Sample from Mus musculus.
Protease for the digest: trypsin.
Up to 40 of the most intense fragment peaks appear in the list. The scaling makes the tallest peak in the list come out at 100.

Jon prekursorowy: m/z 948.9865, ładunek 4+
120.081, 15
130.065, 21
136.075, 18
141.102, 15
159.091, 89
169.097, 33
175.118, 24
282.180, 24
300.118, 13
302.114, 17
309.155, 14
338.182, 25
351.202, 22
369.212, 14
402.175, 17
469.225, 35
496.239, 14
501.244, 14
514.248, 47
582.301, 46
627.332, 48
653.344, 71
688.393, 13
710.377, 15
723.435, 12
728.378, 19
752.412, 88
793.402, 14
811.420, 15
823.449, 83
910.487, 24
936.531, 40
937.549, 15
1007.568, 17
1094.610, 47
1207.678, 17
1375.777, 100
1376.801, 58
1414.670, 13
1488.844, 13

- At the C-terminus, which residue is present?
  Arginine, symbol R.

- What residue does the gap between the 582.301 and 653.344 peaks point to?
  The separation is 71.043, consistent with alanine (A) at residue mass 71.037.

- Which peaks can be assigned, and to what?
  175.118,y1 +R
338.182,y2 +Y
469.225,y3 +M
582.301,y4 +L
653.344,y5 +A
752.412,y6 +V
823.449,y7 +A
936.531,y8 +L
1007.568,y9 +A
1094.610,y10 +S
1207.678,y11 +I
1375.777,y13 +PA
688.393,y13++
1488.844,y14 +I
300.118,b3 +PSD
514.248,b5 +TL
627.332,b6 +I
728.378,b7 +T
496.239,b5-H2O
710.377,b7-H2O
811.420,b8-H2O
910.487,b9-H2O
1414.670,b14-H2O
141.102,int. PA-CO
169.097,int. PA
282.180,int. IPA
369.212,int. PAIS
402.175,int. WTN
501.244,int. TNWV
136.075,immonium Y
159.091,immonium W

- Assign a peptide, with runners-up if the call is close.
  PSDTLITTVESNSSWWTNWVIPAISALAVALMYR (confidence 99%)

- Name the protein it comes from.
  Cytochrome b5 (Cyb5a, P56395), residues 95 to 128.